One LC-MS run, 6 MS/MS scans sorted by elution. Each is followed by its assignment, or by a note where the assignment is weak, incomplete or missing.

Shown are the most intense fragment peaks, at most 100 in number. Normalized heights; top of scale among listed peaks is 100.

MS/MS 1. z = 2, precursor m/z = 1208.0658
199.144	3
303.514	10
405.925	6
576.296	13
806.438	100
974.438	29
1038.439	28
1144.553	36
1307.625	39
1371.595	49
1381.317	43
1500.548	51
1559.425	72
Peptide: VVAGFAENQQYGLGGNSM[Oxidation]TEAQK (60%)
Fragment ions:
ion	m/z
b2	199.144
y5	576.296
y10	1038.439
y12-CH4SO	1144.553
y13-CH4SO	1307.625
y13	1371.595

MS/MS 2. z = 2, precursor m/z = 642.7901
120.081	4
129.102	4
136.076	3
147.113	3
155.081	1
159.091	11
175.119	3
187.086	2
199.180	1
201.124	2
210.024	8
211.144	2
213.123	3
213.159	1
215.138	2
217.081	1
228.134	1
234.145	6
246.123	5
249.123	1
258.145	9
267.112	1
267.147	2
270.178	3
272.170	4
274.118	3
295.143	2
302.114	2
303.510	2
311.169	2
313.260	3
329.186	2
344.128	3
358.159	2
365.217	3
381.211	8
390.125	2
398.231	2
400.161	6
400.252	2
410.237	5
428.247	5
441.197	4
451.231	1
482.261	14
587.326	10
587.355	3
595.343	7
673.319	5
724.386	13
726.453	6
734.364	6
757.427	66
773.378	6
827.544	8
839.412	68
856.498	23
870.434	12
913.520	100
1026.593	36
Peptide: GDSWDELTFSK (99%)
Fragment ions:
ion	m/z
imm F	120.081
y1-H2O	129.102
y1	147.113
imm W	159.091
y2	234.145
internal DEL	358.159
y3	381.211
y4	482.261
y5	595.343
y6	724.386
y7	839.412

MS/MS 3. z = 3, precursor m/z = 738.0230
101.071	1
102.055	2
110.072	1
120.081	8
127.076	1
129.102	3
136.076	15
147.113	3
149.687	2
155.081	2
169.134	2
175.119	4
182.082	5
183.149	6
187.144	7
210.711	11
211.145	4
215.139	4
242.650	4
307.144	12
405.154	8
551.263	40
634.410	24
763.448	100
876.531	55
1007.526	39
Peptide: RPAVPLELYEFEGC[Carbamidomethyl]PFC[Carbamidomethyl]K (90%)
Fragment ions:
ion	m/z
imm E	102.055
imm F	120.081
y1-H2O	129.102
imm Y	136.076
y1	147.113
internal PL-CO	183.149
internal PL	211.145
y2	307.144
y4	551.263
b6	634.410
b7	763.448
b8	876.531

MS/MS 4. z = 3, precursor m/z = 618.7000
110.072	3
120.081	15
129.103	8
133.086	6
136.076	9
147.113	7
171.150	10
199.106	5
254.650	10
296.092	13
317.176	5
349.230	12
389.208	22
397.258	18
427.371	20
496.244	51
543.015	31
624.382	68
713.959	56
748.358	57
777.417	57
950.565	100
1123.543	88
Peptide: VVPPEATPLAAALVQHLK (60%)
Fragment ions:
ion	m/z
imm H	110.072
y1-H2O	129.103
y1	147.113
a2	171.150
y4-NH3^2	254.650
y3	397.258
internal PPEAT	496.244
y5	624.382
y9	950.565

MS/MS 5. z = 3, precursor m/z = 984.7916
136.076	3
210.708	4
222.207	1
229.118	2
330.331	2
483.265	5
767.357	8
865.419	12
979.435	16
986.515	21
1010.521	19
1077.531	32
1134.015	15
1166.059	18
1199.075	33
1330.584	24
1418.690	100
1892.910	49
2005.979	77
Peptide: LDYTENFLYM[Oxidation]LDGGYNPQYRPNPR (60%)
Fragment ions:
ion	m/z
imm Y	136.076
b2	229.118
y4	483.265
y13^2	767.357
b8-NH3	979.435
y8-NH3	1010.521
y19^2	1166.059
y12	1418.690
y16-CH4SO	1892.910
y17-CH4SO	2005.979

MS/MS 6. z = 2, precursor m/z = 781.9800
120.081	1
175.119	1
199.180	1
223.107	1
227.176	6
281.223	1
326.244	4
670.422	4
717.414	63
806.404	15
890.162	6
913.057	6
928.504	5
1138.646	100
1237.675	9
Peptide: LLVVPLEESPVVLR (90%)
Fragment ions:
ion	m/z
y1	175.119
a2	199.180
b2	227.176
b3	326.244
y6	670.422
y8	928.504
y10	1138.646

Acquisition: The sample was obtained from Chlamydomonas reinhardtii. Sample details: material: cells, membrane-enriched pellet; treatment: UV-B; time: 16 h; medium: High Salt Medium. Enzymatic digestion was performed using trypsin. MS instrument: Q Exactive HF.